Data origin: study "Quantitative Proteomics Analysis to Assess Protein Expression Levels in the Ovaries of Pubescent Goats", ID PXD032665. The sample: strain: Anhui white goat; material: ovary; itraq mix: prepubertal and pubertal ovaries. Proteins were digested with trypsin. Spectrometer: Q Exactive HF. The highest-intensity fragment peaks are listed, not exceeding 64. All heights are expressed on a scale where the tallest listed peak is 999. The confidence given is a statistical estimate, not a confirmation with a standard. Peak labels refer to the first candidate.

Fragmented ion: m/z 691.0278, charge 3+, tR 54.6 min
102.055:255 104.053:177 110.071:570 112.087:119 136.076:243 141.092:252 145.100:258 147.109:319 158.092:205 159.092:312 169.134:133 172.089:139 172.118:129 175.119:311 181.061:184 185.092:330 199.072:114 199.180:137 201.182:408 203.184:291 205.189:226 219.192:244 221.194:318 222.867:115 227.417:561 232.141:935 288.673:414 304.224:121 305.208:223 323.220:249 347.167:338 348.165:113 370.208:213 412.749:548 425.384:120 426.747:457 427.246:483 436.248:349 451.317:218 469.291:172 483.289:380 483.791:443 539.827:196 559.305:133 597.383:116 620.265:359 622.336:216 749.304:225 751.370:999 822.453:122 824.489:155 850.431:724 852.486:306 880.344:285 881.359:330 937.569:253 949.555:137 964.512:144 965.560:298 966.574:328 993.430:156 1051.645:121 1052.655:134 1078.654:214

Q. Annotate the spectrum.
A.
175.119 → y1+ +R
232.141 → y2+ +G
347.167 → y3+ +D
620.265 → y6+ +GTD
749.304 → y7+ +E
880.344 → y8+ +M
993.430 → y9+ +L
288.673 → b2++ +(itraq8)-RD
370.208 → b3++ +Y
852.486 → b4+ +L
426.747 → b4++
483.289 → b5++ +L
1078.654 → b6+ +L
539.827 → b6++
158.092 → y1-NH3+
824.489 → a4+
102.055 → imm(E)
104.053 → imm(M)
112.087 → imm(R-NH3)
136.076 → imm(Y)
427.246 → b4++ isotope
483.791 → b5++ isotope

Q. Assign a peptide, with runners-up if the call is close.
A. (itraq8)-RDYLLLLMEGTDDGR
Probability: 99%

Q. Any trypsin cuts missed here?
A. 1; cleavage was missed after R1.

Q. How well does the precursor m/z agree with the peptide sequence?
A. We calculate m/z 691.0314, so the error is -5.1 ppm.

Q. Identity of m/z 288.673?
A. At m/z 288.673 the ion is b2++, which denotes the first 2 residues (RD), charge 2+.

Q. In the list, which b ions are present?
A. b2, b3, b4, b5 and b6.